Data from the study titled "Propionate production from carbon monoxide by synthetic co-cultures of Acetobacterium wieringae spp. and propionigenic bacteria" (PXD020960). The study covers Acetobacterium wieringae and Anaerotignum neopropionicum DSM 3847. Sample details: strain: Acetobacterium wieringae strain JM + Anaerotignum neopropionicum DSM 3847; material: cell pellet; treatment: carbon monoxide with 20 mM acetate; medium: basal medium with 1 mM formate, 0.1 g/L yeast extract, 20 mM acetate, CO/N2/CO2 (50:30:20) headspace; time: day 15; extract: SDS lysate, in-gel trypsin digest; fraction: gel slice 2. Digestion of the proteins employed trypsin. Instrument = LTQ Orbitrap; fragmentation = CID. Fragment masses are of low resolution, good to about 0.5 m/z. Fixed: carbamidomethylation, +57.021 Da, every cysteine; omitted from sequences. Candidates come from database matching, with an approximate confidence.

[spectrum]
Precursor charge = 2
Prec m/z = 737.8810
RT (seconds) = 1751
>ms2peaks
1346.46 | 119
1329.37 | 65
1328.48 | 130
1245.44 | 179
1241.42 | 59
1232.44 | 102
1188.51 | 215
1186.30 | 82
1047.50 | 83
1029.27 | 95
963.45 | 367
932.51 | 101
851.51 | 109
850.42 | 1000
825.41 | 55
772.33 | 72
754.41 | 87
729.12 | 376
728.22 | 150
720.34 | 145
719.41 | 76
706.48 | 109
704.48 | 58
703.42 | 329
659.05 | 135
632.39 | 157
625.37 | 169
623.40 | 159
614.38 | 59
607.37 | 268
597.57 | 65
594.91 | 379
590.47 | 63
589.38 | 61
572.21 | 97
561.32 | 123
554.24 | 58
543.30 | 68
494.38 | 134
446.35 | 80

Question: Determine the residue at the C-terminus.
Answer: Lysine (K)

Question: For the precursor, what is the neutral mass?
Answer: 1473.747 Da, the result of (m/z minus 1.00728) times 2.

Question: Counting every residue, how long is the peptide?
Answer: 15 residues long.

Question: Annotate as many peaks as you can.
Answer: 446.35 -> y4, 561.32 -> y5, 632.39 -> y6, 703.42 -> y7, 850.42 -> y8, 963.45 -> y9, 1188.51 -> y11, 594.91 -> y11^2, 1245.44 -> y12, 623.40 -> y12^2, 659.05 -> y13^2, 625.37 -> b7, 772.33 -> b8, 1029.27 -> b11, 1328.48 -> b14, 543.30 -> y5-H2O, 494.38 -> b6-H2O, 607.37 -> b7-H2O, 754.41 -> b8-H2O, 825.41 -> b9-H2O, 729.12 -> precursor-H2O^2, 704.48 -> y7 M+1, 851.51 -> y8 M+1, 1329.37 -> b14 M+1

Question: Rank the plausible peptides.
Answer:
1. TGAGPQIFAADEAVK - near certain

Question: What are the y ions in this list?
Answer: y4, y5, y6, y7, y8, y9, y11, y12 and y13.

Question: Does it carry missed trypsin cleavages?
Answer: It has none.

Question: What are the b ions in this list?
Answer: b7, b8, b11 and b14.

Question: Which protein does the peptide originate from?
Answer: Propanediol utilization microcompartment protein PduB (pduB, A0A1F2PF52, Acetobacterium wieringae), residues 78 to 92.